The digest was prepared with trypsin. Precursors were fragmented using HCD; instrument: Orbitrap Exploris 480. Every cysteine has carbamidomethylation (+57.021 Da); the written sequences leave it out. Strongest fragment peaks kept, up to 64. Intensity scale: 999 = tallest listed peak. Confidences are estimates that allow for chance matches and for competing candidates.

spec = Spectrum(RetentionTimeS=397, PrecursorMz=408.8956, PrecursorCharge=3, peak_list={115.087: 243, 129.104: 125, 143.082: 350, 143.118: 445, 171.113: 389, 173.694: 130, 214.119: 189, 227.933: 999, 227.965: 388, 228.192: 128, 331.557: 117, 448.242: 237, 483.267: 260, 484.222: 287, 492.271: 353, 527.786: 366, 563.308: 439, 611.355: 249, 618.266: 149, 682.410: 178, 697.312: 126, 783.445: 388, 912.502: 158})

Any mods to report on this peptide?
None.

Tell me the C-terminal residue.
It is lysine (K).

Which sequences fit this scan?
VAAAETAKHQAK - firm

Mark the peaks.
143.118 a2, 563.308 y11(2+), 171.113 b2, 783.445 y7, 527.786 y10(2+), 492.271 y9(2+), 143.082 internal AA, 483.267 y4, 611.355 y5, 115.087 internal AA-CO, 448.242 y8-NH3(2+), 214.119 internal AAA, 682.410 y6, 912.502 y8, 129.104 y1-H2O

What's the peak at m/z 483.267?
The peak at m/z 483.267 is the ion y4, which here means the last 4 residues (HQAK), charge 1+.

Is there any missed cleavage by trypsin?
The peptide has 1, after K8.

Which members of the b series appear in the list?
b2.

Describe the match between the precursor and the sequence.
The calculated m/z comes out at 408.8947, for an error of +2.2 ppm.